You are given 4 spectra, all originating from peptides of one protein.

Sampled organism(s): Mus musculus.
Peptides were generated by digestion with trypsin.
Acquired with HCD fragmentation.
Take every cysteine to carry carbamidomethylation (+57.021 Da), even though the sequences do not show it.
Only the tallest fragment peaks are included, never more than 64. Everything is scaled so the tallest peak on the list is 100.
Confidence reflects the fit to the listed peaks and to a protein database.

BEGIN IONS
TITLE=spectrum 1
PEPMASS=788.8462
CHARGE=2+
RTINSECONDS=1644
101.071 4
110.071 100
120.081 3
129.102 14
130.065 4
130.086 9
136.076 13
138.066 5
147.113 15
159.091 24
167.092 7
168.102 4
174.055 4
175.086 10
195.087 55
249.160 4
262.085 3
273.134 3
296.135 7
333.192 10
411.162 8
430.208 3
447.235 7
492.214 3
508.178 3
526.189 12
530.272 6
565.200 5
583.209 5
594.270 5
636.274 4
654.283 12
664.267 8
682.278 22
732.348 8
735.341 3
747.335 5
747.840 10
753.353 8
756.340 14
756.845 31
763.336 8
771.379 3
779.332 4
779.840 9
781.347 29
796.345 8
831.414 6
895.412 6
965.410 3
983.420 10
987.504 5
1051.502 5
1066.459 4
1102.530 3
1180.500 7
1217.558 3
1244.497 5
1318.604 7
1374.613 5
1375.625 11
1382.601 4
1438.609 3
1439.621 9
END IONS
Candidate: HGTDDGVVW[Oxidation]M[Oxidation]NWK
P(correct): 90%
Labelled peaks:
m/z 110.07: imm. H
m/z 129.10: y1-H2O
m/z 130.09: y1-NH3
m/z 147.11: y1
m/z 159.09: imm. W
m/z 167.09: a2
m/z 195.09: b2
m/z 262.09: int M[Oxidation]N
m/z 296.14: b3
m/z 333.19: y2
m/z 411.16: b4
m/z 430.21: y3-NH3
m/z 447.24: y3
m/z 492.21: b9++
m/z 508.18: b5-H2O
m/z 526.19: b5
m/z 530.27: y4-CH4SO
m/z 565.20: b6-H2O
m/z 583.21: b6
m/z 594.27: y4
m/z 654.28: a7
m/z 664.27: b7-H2O
m/z 682.28: b7
m/z 732.35: y5-CH4SO
m/z 753.35: a8
m/z 756.85: prec-CH4SO++
m/z 763.34: b8-H2O
m/z 779.84: prec-H2O++
m/z 781.35: b8
m/z 796.35: y5
m/z 831.41: y6-CH4SO
m/z 895.41: y6
m/z 965.41: b9-H2O
m/z 983.42: b9
m/z 987.50: y8-CH4SO
m/z 1051.50: y8
m/z 1066.46: b10-CH4SO
m/z 1102.53: y9-CH4SO
m/z 1180.50: b11-CH4SO
m/z 1217.56: y10-CH4SO
m/z 1244.50: b11
m/z 1318.60: y11-CH4SO
m/z 1375.63: y12-CH4SO
m/z 1382.60: y11
m/z 1439.62: y12

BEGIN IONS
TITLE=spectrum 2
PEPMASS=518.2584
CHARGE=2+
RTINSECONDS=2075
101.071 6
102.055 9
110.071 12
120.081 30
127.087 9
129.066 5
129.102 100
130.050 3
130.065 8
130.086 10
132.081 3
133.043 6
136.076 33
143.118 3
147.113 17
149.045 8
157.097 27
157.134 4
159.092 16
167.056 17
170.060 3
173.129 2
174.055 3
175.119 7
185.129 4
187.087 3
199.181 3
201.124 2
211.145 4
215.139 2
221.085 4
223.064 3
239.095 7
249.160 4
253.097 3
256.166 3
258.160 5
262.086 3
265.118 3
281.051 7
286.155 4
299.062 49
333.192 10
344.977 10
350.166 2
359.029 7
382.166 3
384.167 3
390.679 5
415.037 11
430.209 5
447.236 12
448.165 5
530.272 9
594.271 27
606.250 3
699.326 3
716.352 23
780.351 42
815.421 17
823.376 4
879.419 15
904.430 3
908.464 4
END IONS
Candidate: GVVWM[Oxidation]NWK
P(correct): 99%
Labelled peaks:
m/z 129.10: a2
m/z 130.09: y1-NH3
m/z 147.11: y1
m/z 157.10: b2
m/z 159.09: imm. W
m/z 256.17: b3
m/z 258.16: int VW-CO
m/z 262.09: int M[Oxidation]N
m/z 286.16: int VW
m/z 333.19: y2
m/z 382.17: y5-NH3++
m/z 390.68: y5++
m/z 430.21: y3-NH3
m/z 447.24: y3
m/z 448.17: int WM[Oxidation]N
m/z 530.27: y4-CH4SO
m/z 594.27: y4
m/z 716.35: y5-CH4SO
m/z 780.35: y5
m/z 815.42: y6-CH4SO
m/z 879.42: y6

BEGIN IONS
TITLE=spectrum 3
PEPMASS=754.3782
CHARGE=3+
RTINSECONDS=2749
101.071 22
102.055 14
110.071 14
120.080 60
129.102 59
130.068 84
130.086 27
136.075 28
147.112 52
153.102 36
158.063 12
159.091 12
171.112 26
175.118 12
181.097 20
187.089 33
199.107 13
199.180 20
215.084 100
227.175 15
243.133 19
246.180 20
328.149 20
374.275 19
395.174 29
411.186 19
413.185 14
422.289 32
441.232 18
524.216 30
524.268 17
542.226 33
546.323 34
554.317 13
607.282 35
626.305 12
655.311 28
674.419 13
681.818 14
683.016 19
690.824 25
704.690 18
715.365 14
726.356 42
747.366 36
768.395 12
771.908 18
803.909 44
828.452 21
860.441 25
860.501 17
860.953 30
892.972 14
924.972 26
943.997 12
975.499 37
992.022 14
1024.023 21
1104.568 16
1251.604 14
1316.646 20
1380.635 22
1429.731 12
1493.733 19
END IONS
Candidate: [Delta:H(2)C(2)]-MGPTELLIEM[Oxidation]EDWKGDKVK
P(correct): 90%
Labelled peaks:
m/z 102.06: imm. E
m/z 129.10: y1-H2O
m/z 130.07: a1
m/z 130.09: y1-NH3
m/z 147.11: y1
m/z 158.06: b1
m/z 159.09: imm. W
m/z 171.11: int PT-CO
m/z 181.10: int PT-H2O
m/z 187.09: a2
m/z 199.11: int PT
m/z 199.18: int LL-CO
m/z 215.08: b2
m/z 227.18: int LL
m/z 243.13: int EL
m/z 246.18: y2
m/z 328.15: int PTE
m/z 374.28: y3
m/z 395.17: b4-H2O
m/z 413.19: b4
m/z 441.23: int PTEL
m/z 524.22: b5-H2O
m/z 542.23: b5
m/z 546.32: y5
m/z 554.32: int PTELL
m/z 626.31: y10++
m/z 655.31: b6
m/z 674.42: y6
m/z 681.82: y11-H2O++
m/z 683.02: y17+++
m/z 690.82: y11++
m/z 715.37: y12-CH4SO++
m/z 747.37: y12++
m/z 768.40: b7
m/z 771.91: y13-CH4SO++
m/z 803.91: y13++
m/z 860.50: y7
m/z 892.97: y15-CH4SO++
m/z 924.97: y15++
m/z 975.50: y16++
m/z 992.02: y17-CH4SO++
m/z 1024.02: y17++
m/z 1104.57: y9
m/z 1251.60: y10
m/z 1316.65: y11-CH4SO
m/z 1380.64: y11
m/z 1429.73: y12-CH4SO
m/z 1493.73: y12

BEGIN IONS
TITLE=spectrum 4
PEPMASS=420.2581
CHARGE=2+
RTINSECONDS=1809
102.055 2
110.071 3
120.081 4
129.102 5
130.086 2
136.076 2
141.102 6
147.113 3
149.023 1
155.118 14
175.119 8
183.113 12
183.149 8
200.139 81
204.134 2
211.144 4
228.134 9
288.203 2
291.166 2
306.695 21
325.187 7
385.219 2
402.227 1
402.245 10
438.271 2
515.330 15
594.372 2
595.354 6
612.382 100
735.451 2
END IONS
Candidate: NIPLNLR
P(correct): 99%
Labelled peaks:
m/z 175.12: y1
m/z 183.15: int IP-CO
m/z 200.14: a2
m/z 211.14: int IP
m/z 228.13: b2
m/z 288.20: y2
m/z 306.70: y5++
m/z 325.19: b3
m/z 385.22: y3-NH3
m/z 402.25: y3
m/z 438.27: b4
m/z 515.33: y4
m/z 595.35: y5-NH3
m/z 612.38: y5

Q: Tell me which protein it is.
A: Fibrinogen beta chain (Fgb, Q8K0E8).

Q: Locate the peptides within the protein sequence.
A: NIPLNLR (180-186), MGPTELLIEMEDWKGDKVK (325-343), HGTDDGVVWMNWK (449-461), GVVWMNWK (454-461).

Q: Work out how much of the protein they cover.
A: They cover 39 of 481 residues (8%).